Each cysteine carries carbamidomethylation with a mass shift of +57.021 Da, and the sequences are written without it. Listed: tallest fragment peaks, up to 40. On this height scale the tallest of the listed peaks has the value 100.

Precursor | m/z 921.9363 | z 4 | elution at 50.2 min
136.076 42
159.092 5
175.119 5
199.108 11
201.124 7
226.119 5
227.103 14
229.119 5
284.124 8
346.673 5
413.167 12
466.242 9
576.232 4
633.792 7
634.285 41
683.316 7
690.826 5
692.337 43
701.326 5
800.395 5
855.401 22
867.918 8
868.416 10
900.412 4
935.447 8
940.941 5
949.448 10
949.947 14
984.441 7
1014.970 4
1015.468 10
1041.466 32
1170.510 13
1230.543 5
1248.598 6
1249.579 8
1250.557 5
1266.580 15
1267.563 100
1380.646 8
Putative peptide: VEGGTWAVYERPNFAGYMYILPQ(deam)GEYPEYQR
Certainty: possible
Also possible: none in contention
Matched peaks:
- Imm-Y, 136.076
- Imm-W, 159.092
- y1, 175.119
- int. PQ(deam)-CO, 199.108
- a2, 201.124
- int. PQ(deam), 227.103
- b2, 229.119
- int. PQ(deam)G, 284.124
- y5^2, 346.673
- int. PQ(deam)GE, 413.167
- y3, 466.242
- int. PQ(deam)GEY, 576.232
- y10^2, 634.285
- b7-H2O, 683.316
- y11^2, 690.826
- y5, 692.337
- b7, 701.326
- b8, 800.395
- y6, 855.401
- b16^2, 867.918
- b16^2 iso1, 868.416
- b17-NH3^2, 940.941
- b17^2, 949.448
- b17^2 iso1, 949.947
- y7, 984.441
- b18^2, 1014.970
- b18^2 iso1, 1015.468
- y8, 1041.466
- y9, 1170.510
- b11, 1248.598
- y10, 1267.563
- y11, 1380.646

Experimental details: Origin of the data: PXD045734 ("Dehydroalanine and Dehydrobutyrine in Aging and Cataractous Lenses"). The sample originates from Homo sapiens. The sample: material: lens fiber cells; extract: urea-insoluble fraction; lens region: outer nucleus. Peptides were produced with trypsin as the protease. MS2 spectra: HCD, acquired on Q Exactive.